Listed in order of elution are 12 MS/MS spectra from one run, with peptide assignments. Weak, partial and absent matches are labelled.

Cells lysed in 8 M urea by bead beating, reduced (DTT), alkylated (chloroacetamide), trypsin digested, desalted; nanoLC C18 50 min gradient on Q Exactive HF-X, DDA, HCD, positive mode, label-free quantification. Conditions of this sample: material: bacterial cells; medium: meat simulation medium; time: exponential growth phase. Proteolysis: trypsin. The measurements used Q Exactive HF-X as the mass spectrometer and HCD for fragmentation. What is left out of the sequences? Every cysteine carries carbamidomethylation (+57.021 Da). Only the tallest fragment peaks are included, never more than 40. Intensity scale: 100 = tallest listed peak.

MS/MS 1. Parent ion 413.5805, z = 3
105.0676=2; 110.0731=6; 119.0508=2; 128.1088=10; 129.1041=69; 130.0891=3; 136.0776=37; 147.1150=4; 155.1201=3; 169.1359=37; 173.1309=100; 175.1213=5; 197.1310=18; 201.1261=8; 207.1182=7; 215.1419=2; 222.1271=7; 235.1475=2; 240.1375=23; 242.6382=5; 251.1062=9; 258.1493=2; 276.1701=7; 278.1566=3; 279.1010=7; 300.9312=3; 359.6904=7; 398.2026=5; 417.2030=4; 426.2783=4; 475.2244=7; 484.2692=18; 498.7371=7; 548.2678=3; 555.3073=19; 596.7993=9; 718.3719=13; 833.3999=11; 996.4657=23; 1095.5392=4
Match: VTATVHQELIK
Conf.: 0.60
Assigned peaks:
105.0676=2 = unassigned; 110.0731=6 = Imm-H; 119.0508=2 = unassigned; 128.1088=10 = unassigned; 129.1041=69 = unassigned; 130.0891=3 = unassigned; 136.0776=37 = unassigned; 147.1150=4 = y(1)+; 155.1201=3 = unassigned; 169.1359=37 = unassigned; 173.1309=100 = a(2)+; 175.1213=5 = unassigned; 197.1310=18 = unassigned; 201.1261=8 = b(2)+; 207.1182=7 = unassigned; 215.1419=2 = unassigned; 222.1271=7 = unassigned; 235.1475=2 = unassigned; 240.1375=23 = unassigned; 242.6382=5 = unassigned; 251.1062=9 = unassigned; 258.1493=2 = unassigned; 276.1701=7 = unassigned; 278.1566=3 = unassigned; 279.1010=7 = unassigned; 300.9312=3 = unassigned; 359.6904=7 = unassigned; 398.2026=5 = unassigned; 417.2030=4 = unassigned; 426.2783=4 = unassigned; 475.2244=7 = unassigned; 484.2692=18 = unassigned; 498.7371=7 = unassigned; 548.2678=3 = unassigned; 555.3073=19 = unassigned; 596.7993=9 = unassigned; 718.3719=13 = unassigned; 833.3999=11 = unassigned; 996.4657=23 = unassigned; 1095.5392=4 = unassigned

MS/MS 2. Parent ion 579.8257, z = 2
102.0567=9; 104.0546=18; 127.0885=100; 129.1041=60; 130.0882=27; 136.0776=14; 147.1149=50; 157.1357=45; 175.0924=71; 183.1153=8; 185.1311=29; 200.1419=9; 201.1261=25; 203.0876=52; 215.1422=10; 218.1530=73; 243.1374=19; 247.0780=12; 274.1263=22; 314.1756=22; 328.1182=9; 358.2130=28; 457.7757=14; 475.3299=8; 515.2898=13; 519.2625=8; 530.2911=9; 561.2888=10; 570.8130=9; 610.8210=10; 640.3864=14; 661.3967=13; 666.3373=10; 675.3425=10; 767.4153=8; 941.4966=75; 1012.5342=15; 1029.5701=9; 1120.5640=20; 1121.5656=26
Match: VGVIRDWDAK
Conf.: 0.90
Molecular formula: C52H83N15O15
Assigned peaks:
102.0567=9 = unassigned; 104.0546=18 = unassigned; 127.0885=100 = unassigned; 129.1041=60 = a(2)+; 130.0882=27 = y(1)-NH3+; 136.0776=14 = unassigned; 147.1149=50 = y(1)+; 157.1357=45 = unassigned; 175.0924=71 = unassigned; 183.1153=8 = unassigned; 185.1311=29 = unassigned; 200.1419=9 = y(2)-H2O+; 201.1261=25 = y(2)-NH3+; 203.0876=52 = unassigned; 215.1422=10 = unassigned; 218.1530=73 = y(2)+; 243.1374=19 = unassigned; 247.0780=12 = unassigned; 274.1263=22 = unassigned; 314.1756=22 = unassigned; 328.1182=9 = unassigned; 358.2130=28 = unassigned; 457.7757=14 = unassigned; 475.3299=8 = unassigned; 515.2898=13 = unassigned; 519.2625=8 = y(4)+; 530.2911=9 = y(9)++; 561.2888=10 = unassigned; 570.8130=9 = unassigned; 610.8210=10 = unassigned; 640.3864=14 = b(6)+; 661.3967=13 = unassigned; 666.3373=10 = unassigned; 675.3425=10 = unassigned; 767.4153=8 = unassigned; 941.4966=75 = b(8)+; 1012.5342=15 = b(9)+; 1029.5701=9 = unassigned; 1120.5640=20 = unassigned; 1121.5656=26 = unassigned
Probably mixed in: AMAIEVSDEQGESLKK, charge 3, m/z 578.96; its peaks: b(2)+ 203.0876, b(3)+ 274.1263, y(4)+ 475.3299, y(6)+ 661.3967, y(10)+ 1120.5640

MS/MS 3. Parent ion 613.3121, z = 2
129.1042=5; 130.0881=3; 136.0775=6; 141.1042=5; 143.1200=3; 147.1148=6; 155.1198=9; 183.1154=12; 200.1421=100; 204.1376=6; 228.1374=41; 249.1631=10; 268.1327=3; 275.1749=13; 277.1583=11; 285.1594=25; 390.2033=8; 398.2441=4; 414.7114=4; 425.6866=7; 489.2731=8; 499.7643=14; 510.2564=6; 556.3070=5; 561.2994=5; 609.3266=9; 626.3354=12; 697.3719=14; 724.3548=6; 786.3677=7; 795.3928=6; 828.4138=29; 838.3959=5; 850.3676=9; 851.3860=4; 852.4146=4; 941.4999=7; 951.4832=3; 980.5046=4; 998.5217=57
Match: LFNHEFQYK
Conf.: 0.60
Assigned peaks:
129.1042=5 = unassigned; 130.0881=3 = y(1)-NH3+; 136.0775=6 = Imm-Y; 141.1042=5 = unassigned; 143.1200=3 = unassigned; 147.1148=6 = y(1)+; 155.1198=9 = unassigned; 183.1154=12 = unassigned; 200.1421=100 = unassigned; 204.1376=6 = unassigned; 228.1374=41 = unassigned; 249.1631=10 = unassigned; 268.1327=3 = unassigned; 275.1749=13 = unassigned; 277.1583=11 = unassigned; 285.1594=25 = unassigned; 390.2033=8 = unassigned; 398.2441=4 = unassigned; 414.7114=4 = unassigned; 425.6866=7 = unassigned; 489.2731=8 = unassigned; 499.7643=14 = unassigned; 510.2564=6 = unassigned; 556.3070=5 = unassigned; 561.2994=5 = unassigned; 609.3266=9 = unassigned; 626.3354=12 = unassigned; 697.3719=14 = unassigned; 724.3548=6 = unassigned; 786.3677=7 = unassigned; 795.3928=6 = unassigned; 828.4138=29 = unassigned; 838.3959=5 = unassigned; 850.3676=9 = unassigned; 851.3860=4 = unassigned; 852.4146=4 = unassigned; 941.4999=7 = unassigned; 951.4832=3 = unassigned; 980.5046=4 = unassigned; 998.5217=57 = unassigned

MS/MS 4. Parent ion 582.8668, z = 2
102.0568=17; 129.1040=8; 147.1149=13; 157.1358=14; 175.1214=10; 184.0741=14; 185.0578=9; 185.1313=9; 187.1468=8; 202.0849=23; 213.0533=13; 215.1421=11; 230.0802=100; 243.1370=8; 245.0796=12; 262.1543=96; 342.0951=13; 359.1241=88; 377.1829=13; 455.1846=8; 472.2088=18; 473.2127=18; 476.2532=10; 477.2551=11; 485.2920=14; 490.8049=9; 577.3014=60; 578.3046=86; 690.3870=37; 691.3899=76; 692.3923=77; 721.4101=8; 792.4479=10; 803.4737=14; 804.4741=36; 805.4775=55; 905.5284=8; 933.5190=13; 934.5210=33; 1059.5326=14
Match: AIAHTNIALIK
Conf.: 0.90
Molecular formula: C53H93N15O14
Assigned peaks:
102.0568=17 = unassigned; 129.1040=8 = y(1)-H2O+; 147.1149=13 = y(1)+; 157.1358=14 = a(2)+; 175.1214=10 = unassigned; 184.0741=14 = unassigned; 185.0578=9 = unassigned; 185.1313=9 = b(2)+; 187.1468=8 = unassigned; 202.0849=23 = unassigned; 213.0533=13 = unassigned; 215.1421=11 = unassigned; 230.0802=100 = unassigned; 243.1370=8 = unassigned; 245.0796=12 = unassigned; 262.1543=96 = unassigned; 342.0951=13 = unassigned; 359.1241=88 = unassigned; 377.1829=13 = unassigned; 455.1846=8 = unassigned; 472.2088=18 = unassigned; 473.2127=18 = unassigned; 476.2532=10 = unassigned; 477.2551=11 = unassigned; 485.2920=14 = unassigned; 490.8049=9 = y(9)++; 577.3014=60 = unassigned; 578.3046=86 = unassigned; 690.3870=37 = unassigned; 691.3899=76 = unassigned; 692.3923=77 = unassigned; 721.4101=8 = b(7)+; 792.4479=10 = b(8)+; 803.4737=14 = unassigned; 804.4741=36 = unassigned; 805.4775=55 = unassigned; 905.5284=8 = b(9)+; 933.5190=13 = unassigned; 934.5210=33 = unassigned; 1059.5326=14 = unassigned
Probably mixed in: NDELITVDSR, charge 2, m/z 581.30; its peaks: y(1)+ 175.1214, b(2)+ 230.0802, y(2)+ 262.1543, b(3)+ 359.1241, y(3)+ 377.1829, b(4)+ 472.2088, y(4)+ 476.2532, y(5)+ 577.3014, y(6)+ 690.3870, y(7)+ 803.4737

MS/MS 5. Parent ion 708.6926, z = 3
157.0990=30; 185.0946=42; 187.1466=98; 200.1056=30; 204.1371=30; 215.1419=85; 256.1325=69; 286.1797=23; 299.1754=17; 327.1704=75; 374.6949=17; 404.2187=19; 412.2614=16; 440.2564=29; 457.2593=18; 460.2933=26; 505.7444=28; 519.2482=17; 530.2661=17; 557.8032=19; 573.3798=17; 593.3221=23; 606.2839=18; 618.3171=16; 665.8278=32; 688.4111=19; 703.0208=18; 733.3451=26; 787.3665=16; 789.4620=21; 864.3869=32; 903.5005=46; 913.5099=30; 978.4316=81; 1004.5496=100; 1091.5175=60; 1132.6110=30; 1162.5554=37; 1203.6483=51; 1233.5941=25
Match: RPIEDHFDSNPELEANLK
Conf.: 0.60
Assigned peaks:
157.0990=30 = unassigned; 185.0946=42 = unassigned; 187.1466=98 = unassigned; 200.1056=30 = unassigned; 204.1371=30 = unassigned; 215.1419=85 = unassigned; 256.1325=69 = unassigned; 286.1797=23 = unassigned; 299.1754=17 = unassigned; 327.1704=75 = unassigned; 374.6949=17 = b(6)++; 404.2187=19 = unassigned; 412.2614=16 = unassigned; 440.2564=29 = unassigned; 457.2593=18 = y(8)++; 460.2933=26 = unassigned; 505.7444=28 = b(8)++; 519.2482=17 = unassigned; 530.2661=17 = unassigned; 557.8032=19 = y(10)++; 573.3798=17 = unassigned; 593.3221=23 = unassigned; 606.2839=18 = b(10)++; 618.3171=16 = unassigned; 665.8278=32 = unassigned; 688.4111=19 = unassigned; 703.0208=18 = p-NH3+++; 733.3451=26 = unassigned; 787.3665=16 = unassigned; 789.4620=21 = unassigned; 864.3869=32 = unassigned; 903.5005=46 = unassigned; 913.5099=30 = y(8)+; 978.4316=81 = unassigned; 1004.5496=100 = unassigned; 1091.5175=60 = unassigned; 1132.6110=30 = unassigned; 1162.5554=37 = unassigned; 1203.6483=51 = unassigned; 1233.5941=25 = unassigned
Probably mixed in: SPAALNMDVDAEGK, charge 2, m/z 709.35; its peaks: b(2)+ 185.0946, y(2)+ 204.1371, b(3)+ 256.1325, b(4)+ 327.1704, y(4)+ 404.2187, b(5)+ 440.2564, y(5)+ 519.2482, y(6)+ 618.3171, y(7)+ 733.3451, y(8)+ 864.3869, y(9)+ 978.4316, y(10)+ 1091.5175, y(11)+ 1162.5554, y(12)+ 1233.5941

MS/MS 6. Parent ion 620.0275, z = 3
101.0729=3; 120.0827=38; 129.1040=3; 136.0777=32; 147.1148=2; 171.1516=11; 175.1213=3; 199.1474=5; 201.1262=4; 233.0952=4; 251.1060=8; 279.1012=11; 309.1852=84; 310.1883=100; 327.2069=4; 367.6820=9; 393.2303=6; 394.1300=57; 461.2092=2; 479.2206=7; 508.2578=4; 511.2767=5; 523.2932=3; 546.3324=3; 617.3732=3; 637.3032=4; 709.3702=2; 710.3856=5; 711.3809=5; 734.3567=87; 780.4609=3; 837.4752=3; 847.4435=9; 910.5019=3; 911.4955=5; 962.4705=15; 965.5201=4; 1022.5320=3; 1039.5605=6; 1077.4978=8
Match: PEKNIVVIGAGYAGVAATK
Conf.: 0.90
Molecular formula: C84H140N22O25
Assigned peaks:
101.0729=3 = unassigned; 120.0827=38 = unassigned; 129.1040=3 = y(1)-H2O+; 136.0777=32 = Imm-Y; 147.1148=2 = y(1)+; 171.1516=11 = unassigned; 175.1213=3 = unassigned; 199.1474=5 = unassigned; 201.1262=4 = unassigned; 233.0952=4 = unassigned; 251.1060=8 = unassigned; 279.1012=11 = unassigned; 309.1852=84 = y(7)++; 310.1883=100 = unassigned; 327.2069=4 = a(3)+; 367.6820=9 = unassigned; 393.2303=6 = unassigned; 394.1300=57 = unassigned; 461.2092=2 = unassigned; 479.2206=7 = unassigned; 508.2578=4 = unassigned; 511.2767=5 = unassigned; 523.2932=3 = unassigned; 546.3324=3 = y(6)+; 617.3732=3 = y(7)+; 637.3032=4 = unassigned; 709.3702=2 = unassigned; 710.3856=5 = unassigned; 711.3809=5 = unassigned; 734.3567=87 = unassigned; 780.4609=3 = b(7)+; 837.4752=3 = unassigned; 847.4435=9 = unassigned; 910.5019=3 = unassigned; 911.4955=5 = unassigned; 962.4705=15 = unassigned; 965.5201=4 = y(11)+; 1022.5320=3 = unassigned; 1039.5605=6 = unassigned; 1077.4978=8 = unassigned
Probably mixed in: YDDLPEDAFR, charge 2, m/z 620.79; its peaks: y(1)+ 175.1213, b(2)+ 279.1012, y(3)+ 393.2303, b(3)+ 394.1300, y(4)+ 508.2578, y(5)+ 637.3032, y(6)+ 734.3567, y(7)+ 847.4435, y(8)+ 962.4705, y(9)+ 1077.4978

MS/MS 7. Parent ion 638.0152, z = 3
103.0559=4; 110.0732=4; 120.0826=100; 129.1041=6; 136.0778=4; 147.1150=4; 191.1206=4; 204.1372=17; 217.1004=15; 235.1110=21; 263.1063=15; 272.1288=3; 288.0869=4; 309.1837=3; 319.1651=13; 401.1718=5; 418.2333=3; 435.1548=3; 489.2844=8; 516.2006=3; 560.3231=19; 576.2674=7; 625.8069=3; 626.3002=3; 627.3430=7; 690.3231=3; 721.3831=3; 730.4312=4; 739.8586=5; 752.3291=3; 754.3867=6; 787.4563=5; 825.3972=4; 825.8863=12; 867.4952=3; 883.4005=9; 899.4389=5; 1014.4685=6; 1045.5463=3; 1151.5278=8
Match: KYDYIAIGGGSGGIASINR
Conf.: 0.90
Molecular formula: C84H134N24O27
Assigned peaks:
103.0559=4 = unassigned; 110.0732=4 = unassigned; 120.0826=100 = unassigned; 129.1041=6 = unassigned; 136.0778=4 = Imm-Y; 147.1150=4 = unassigned; 191.1206=4 = unassigned; 204.1372=17 = unassigned; 217.1004=15 = unassigned; 235.1110=21 = unassigned; 263.1063=15 = unassigned; 272.1288=3 = unassigned; 288.0869=4 = unassigned; 309.1837=3 = unassigned; 319.1651=13 = unassigned; 401.1718=5 = unassigned; 418.2333=3 = unassigned; 435.1548=3 = unassigned; 489.2844=8 = y(4)+; 516.2006=3 = unassigned; 560.3231=19 = y(5)+; 576.2674=7 = unassigned; 625.8069=3 = unassigned; 626.3002=3 = unassigned; 627.3430=7 = unassigned; 690.3231=3 = unassigned; 721.3831=3 = unassigned; 730.4312=4 = y(7)+; 739.8586=5 = unassigned; 752.3291=3 = unassigned; 754.3867=6 = b(6)+; 787.4563=5 = y(8)+; 825.3972=4 = unassigned; 825.8863=12 = unassigned; 867.4952=3 = unassigned; 883.4005=9 = unassigned; 899.4389=5 = unassigned; 1014.4685=6 = unassigned; 1045.5463=3 = y(12)+; 1151.5278=8 = unassigned

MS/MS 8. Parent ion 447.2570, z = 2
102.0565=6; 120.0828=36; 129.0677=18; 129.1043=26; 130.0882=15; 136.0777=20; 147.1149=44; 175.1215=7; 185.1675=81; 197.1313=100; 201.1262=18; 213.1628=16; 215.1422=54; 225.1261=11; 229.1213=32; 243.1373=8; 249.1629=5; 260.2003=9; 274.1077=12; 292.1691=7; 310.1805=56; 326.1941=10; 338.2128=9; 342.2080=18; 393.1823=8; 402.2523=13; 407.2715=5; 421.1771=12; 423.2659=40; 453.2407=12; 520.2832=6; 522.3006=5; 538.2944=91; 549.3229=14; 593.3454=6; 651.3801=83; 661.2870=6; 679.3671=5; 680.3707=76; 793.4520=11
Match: EILDLYK
Conf.: 0.98
Molecular formula: C42H68N8O13
Assigned peaks:
102.0565=6 = a(1)+; 120.0828=36 = unassigned; 129.0677=18 = unassigned; 129.1043=26 = y(1)-H2O+; 130.0882=15 = y(1)-NH3+; 136.0777=20 = Imm-Y; 147.1149=44 = y(1)+; 175.1215=7 = unassigned; 185.1675=81 = unassigned; 197.1313=100 = unassigned; 201.1262=18 = internal LD-CO; 213.1628=16 = unassigned; 215.1422=54 = a(2)+; 225.1261=11 = b(2)-H2O+; 229.1213=32 = internal LD; 243.1373=8 = b(2)+; 249.1629=5 = unassigned; 260.2003=9 = unassigned; 274.1077=12 = unassigned; 292.1691=7 = y(2)-H2O+; 310.1805=56 = y(2)+; 326.1941=10 = y(5)++; 338.2128=9 = b(3)-H2O+; 342.2080=18 = internal ILD; 393.1823=8 = unassigned; 402.2523=13 = unassigned; 407.2715=5 = unassigned; 421.1771=12 = unassigned; 423.2659=40 = y(3)+; 453.2407=12 = b(4)-H2O+; 520.2832=6 = y(4)-H2O+; 522.3006=5 = unassigned; 538.2944=91 = y(4)+; 549.3229=14 = unassigned; 593.3454=6 = unassigned; 651.3801=83 = y(5)+; 661.2870=6 = unassigned; 679.3671=5 = unassigned; 680.3707=76 = unassigned; 793.4520=11 = unassigned

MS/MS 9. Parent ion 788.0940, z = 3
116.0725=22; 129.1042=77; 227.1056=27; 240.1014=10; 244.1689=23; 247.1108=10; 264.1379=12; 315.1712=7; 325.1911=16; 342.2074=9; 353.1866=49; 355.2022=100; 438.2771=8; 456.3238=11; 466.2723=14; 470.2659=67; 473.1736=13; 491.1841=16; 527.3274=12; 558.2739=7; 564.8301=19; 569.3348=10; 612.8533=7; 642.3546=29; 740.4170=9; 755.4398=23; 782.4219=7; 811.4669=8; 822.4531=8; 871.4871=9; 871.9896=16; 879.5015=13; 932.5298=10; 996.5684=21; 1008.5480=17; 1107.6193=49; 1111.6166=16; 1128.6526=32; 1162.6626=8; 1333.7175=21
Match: QYDTIVEINGTPVTDNVSLRK
Conf.: 0.60
Assigned peaks:
116.0725=22 = unassigned; 129.1042=77 = unassigned; 227.1056=27 = unassigned; 240.1014=10 = unassigned; 244.1689=23 = unassigned; 247.1108=10 = unassigned; 264.1379=12 = a(2)+; 315.1712=7 = unassigned; 325.1911=16 = unassigned; 342.2074=9 = unassigned; 353.1866=49 = unassigned; 355.2022=100 = unassigned; 438.2771=8 = unassigned; 456.3238=11 = unassigned; 466.2723=14 = unassigned; 470.2659=67 = unassigned; 473.1736=13 = unassigned; 491.1841=16 = b(4)-NH3+; 527.3274=12 = unassigned; 558.2739=7 = unassigned; 564.8301=19 = y(10)++; 569.3348=10 = unassigned; 612.8533=7 = unassigned; 642.3546=29 = unassigned; 740.4170=9 = unassigned; 755.4398=23 = unassigned; 782.4219=7 = unassigned; 811.4669=8 = unassigned; 822.4531=8 = unassigned; 871.4871=9 = y(16)++; 871.9896=16 = y(16)++ isotope; 879.5015=13 = unassigned; 932.5298=10 = y(8)+; 996.5684=21 = unassigned; 1008.5480=17 = unassigned; 1107.6193=49 = unassigned; 1111.6166=16 = y(10)-NH3+; 1128.6526=32 = y(10)+; 1162.6626=8 = unassigned; 1333.7175=21 = unassigned

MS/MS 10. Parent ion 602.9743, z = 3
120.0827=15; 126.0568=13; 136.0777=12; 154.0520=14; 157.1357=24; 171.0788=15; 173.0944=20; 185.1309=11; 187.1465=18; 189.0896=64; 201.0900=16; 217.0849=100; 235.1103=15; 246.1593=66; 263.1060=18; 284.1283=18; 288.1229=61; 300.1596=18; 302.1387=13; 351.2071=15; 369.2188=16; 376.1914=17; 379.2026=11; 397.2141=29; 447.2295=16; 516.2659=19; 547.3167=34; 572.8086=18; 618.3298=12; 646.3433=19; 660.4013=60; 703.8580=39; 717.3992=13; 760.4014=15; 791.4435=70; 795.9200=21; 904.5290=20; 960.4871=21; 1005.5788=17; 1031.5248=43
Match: SEAIDFIANEVKEDAR
Conf.: 0.99
Molecular formula: C77H123N21O29
Assigned peaks:
120.0827=15 = Imm-F; 126.0568=13 = unassigned; 136.0777=12 = unassigned; 154.0520=14 = unassigned; 157.1357=24 = internal AI-CO; 171.0788=15 = unassigned; 173.0944=20 = unassigned; 185.1309=11 = internal AI; 187.1465=18 = unassigned; 189.0896=64 = a(2)+; 201.0900=16 = unassigned; 217.0849=100 = b(2)+; 235.1103=15 = internal DF-CO; 246.1593=66 = y(2)+; 263.1060=18 = internal DF; 284.1283=18 = unassigned; 288.1229=61 = b(3)+; 300.1596=18 = internal AID; 302.1387=13 = unassigned; 351.2071=15 = unassigned; 369.2188=16 = unassigned; 376.1914=17 = internal IDF; 379.2026=11 = unassigned; 397.2141=29 = unassigned; 447.2295=16 = internal AIDF; 516.2659=19 = y(9)++; 547.3167=34 = unassigned; 572.8086=18 = y(10)++; 618.3298=12 = y(5)+; 646.3433=19 = y(11)++; 660.4013=60 = unassigned; 703.8580=39 = y(12)++; 717.3992=13 = y(6)+; 760.4014=15 = y(13)++; 791.4435=70 = unassigned; 795.9200=21 = y(14)++; 904.5290=20 = unassigned; 960.4871=21 = y(8)+; 1005.5788=17 = unassigned; 1031.5248=43 = y(9)+
Probably mixed in: EATLMLSALEK, charge 2, m/z 603.34; its peaks: b(2)+ 201.0900, b(3)+ 302.1387, y(5)+ 547.3167, y(6)+ 660.4013, y(7)+ 791.4435, y(8)+ 904.5290, y(9)+ 1005.5788

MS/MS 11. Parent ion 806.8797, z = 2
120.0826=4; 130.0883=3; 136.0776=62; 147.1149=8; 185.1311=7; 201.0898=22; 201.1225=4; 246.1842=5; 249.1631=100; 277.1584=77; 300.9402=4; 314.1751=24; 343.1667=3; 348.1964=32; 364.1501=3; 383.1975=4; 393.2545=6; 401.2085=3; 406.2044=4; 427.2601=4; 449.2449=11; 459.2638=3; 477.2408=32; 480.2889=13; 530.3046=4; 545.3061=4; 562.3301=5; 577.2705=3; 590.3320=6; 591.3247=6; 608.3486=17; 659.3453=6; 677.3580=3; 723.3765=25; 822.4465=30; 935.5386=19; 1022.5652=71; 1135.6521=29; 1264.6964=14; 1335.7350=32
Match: DTFNTVMENIDWK
Conf.: 0.60
Assigned peaks:
120.0826=4 = Imm-F; 130.0883=3 = y(1)-NH3+; 136.0776=62 = unassigned; 147.1149=8 = y(1)+; 185.1311=7 = unassigned; 201.0898=22 = unassigned; 201.1225=4 = unassigned; 246.1842=5 = unassigned; 249.1631=100 = unassigned; 277.1584=77 = unassigned; 300.9402=4 = unassigned; 314.1751=24 = unassigned; 343.1667=3 = unassigned; 348.1964=32 = unassigned; 364.1501=3 = b(3)+; 383.1975=4 = unassigned; 393.2545=6 = unassigned; 401.2085=3 = unassigned; 406.2044=4 = unassigned; 427.2601=4 = unassigned; 449.2449=11 = unassigned; 459.2638=3 = unassigned; 477.2408=32 = unassigned; 480.2889=13 = unassigned; 530.3046=4 = unassigned; 545.3061=4 = unassigned; 562.3301=5 = unassigned; 577.2705=3 = unassigned; 590.3320=6 = unassigned; 591.3247=6 = unassigned; 608.3486=17 = unassigned; 659.3453=6 = unassigned; 677.3580=3 = unassigned; 723.3765=25 = unassigned; 822.4465=30 = unassigned; 935.5386=19 = unassigned; 1022.5652=71 = unassigned; 1135.6521=29 = unassigned; 1264.6964=14 = unassigned; 1335.7350=32 = unassigned

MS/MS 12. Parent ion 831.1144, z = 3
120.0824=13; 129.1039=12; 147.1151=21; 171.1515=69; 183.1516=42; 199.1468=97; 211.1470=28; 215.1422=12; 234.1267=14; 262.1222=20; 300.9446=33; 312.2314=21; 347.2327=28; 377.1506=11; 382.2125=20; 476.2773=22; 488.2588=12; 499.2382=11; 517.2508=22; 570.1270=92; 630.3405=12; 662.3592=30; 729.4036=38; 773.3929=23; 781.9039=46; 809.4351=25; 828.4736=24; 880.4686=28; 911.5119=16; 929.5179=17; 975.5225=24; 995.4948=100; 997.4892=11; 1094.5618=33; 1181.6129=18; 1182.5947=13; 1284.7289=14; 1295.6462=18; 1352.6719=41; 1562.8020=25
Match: VVITGMGAVTPIGNSVDAFWESLK
Conf.: 0.99
Molecular formula: C113H179N27O34S
Assigned peaks:
120.0824=13 = Imm-F; 129.1039=12 = y(1)-H2O+; 147.1151=21 = y(1)+; 171.1515=69 = a(2)+; 183.1516=42 = internal PI-CO; 199.1468=97 = b(2)+; 211.1470=28 = internal PI; 215.1422=12 = internal IT; 234.1267=14 = unassigned; 262.1222=20 = unassigned; 300.9446=33 = unassigned; 312.2314=21 = b(3)+; 347.2327=28 = y(3)+; 377.1506=11 = unassigned; 382.2125=20 = internal PIGN; 476.2773=22 = y(4)+; 488.2588=12 = unassigned; 499.2382=11 = unassigned; 517.2508=22 = unassigned; 570.1270=92 = unassigned; 630.3405=12 = unassigned; 662.3592=30 = y(5)+; 729.4036=38 = b(8)+; 773.3929=23 = y(14)-NH3++; 781.9039=46 = y(14)++; 809.4351=25 = y(6)+; 828.4736=24 = b(9)+; 880.4686=28 = y(7)+; 911.5119=16 = b(10)-H2O+; 929.5179=17 = b(10)+; 975.5225=24 = unassigned; 995.4948=100 = y(8)+; 997.4892=11 = unassigned; 1094.5618=33 = y(9)+; 1181.6129=18 = unassigned; 1182.5947=13 = unassigned; 1284.7289=14 = unassigned; 1295.6462=18 = y(11)+; 1352.6719=41 = y(12)+; 1562.8020=25 = y(14)+